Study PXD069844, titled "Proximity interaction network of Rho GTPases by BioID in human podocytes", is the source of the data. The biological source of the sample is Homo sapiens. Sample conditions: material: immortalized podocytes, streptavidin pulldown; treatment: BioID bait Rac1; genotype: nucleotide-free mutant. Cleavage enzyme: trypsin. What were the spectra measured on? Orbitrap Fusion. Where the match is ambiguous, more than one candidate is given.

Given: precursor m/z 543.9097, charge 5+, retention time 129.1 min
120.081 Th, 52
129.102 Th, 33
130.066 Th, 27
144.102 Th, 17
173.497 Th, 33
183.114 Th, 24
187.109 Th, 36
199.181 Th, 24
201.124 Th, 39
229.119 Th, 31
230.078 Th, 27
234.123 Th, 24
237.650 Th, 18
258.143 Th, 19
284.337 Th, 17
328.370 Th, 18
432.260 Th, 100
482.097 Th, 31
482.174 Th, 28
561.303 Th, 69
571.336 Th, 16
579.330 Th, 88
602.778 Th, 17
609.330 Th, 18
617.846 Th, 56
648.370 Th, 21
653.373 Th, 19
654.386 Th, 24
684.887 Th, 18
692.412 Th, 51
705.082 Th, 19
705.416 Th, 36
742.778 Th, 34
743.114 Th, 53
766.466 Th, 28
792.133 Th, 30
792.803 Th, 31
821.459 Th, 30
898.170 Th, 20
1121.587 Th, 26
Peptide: LDNFINRPVK(cm)LIIGDKEIFGISR
Reliability: unlikely
Ion assignments:
432.260,y4
579.330,y5
692.412,y6
821.459,y7
1121.587,y10
561.303,y10(2+)
617.846,y11(2+)
705.082,y18(3+)
742.778,y19(3+)
229.119,b2
684.887,b11(2+)
609.330,y11-NH3(2+)
201.124,a2
230.078,int. DN
120.081,immonium F
705.416,y18(3+) iso1
743.114,y19(3+) iso1